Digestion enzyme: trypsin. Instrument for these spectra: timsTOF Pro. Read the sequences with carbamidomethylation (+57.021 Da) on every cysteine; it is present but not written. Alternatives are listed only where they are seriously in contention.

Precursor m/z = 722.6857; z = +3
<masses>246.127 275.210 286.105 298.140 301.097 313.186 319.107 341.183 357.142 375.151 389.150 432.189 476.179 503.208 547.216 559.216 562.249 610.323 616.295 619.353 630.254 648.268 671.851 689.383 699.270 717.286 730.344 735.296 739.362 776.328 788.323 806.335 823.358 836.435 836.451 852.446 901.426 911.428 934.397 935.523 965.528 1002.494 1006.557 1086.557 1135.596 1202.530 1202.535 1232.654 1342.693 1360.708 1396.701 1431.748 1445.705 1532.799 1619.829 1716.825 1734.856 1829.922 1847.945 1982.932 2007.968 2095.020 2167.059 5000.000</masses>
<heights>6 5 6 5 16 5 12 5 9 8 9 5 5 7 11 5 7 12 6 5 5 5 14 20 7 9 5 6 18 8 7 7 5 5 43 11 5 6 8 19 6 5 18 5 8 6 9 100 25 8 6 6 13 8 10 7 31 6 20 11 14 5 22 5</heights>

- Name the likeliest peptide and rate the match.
  * ASCIDSTAQPEAVFADEVKK (high, 99%)

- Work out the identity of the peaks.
  1232.654: y11, 836.451: y7, 1734.856: y16, 1342.693: y12-H2O, 1847.945: y17, 689.383: y6, 935.523: y8, 1006.557: y9, 301.097: b3-H2O, 2007.968: y18, 671.851: y12-H2O^2, 319.107: b3, 547.216: b5, 1619.829: y15, 717.286: b7-H2O, 389.150: int. CID, 1360.708: y12, 934.397: b9, 375.151: int. DSTA, 1135.596: y10, 1532.799: y14, 1716.825: y16-H2O, 788.323: b8-H2O, 806.335: b8, 1431.748: y13, 1829.922: y17-H2O, 735.296: b7, 298.140: int. PEA, 2095.020: y19, 275.210: y2, 476.179: int. SCID, 432.189: b4
Looks chimeric with: ALSEKNEEWDLIEGYDKK [z=3] - 610.323: y5, 739.362: y6, 852.446: y7, 901.426: b8, 965.528: y8, 1202.535: b10, 1982.932: y16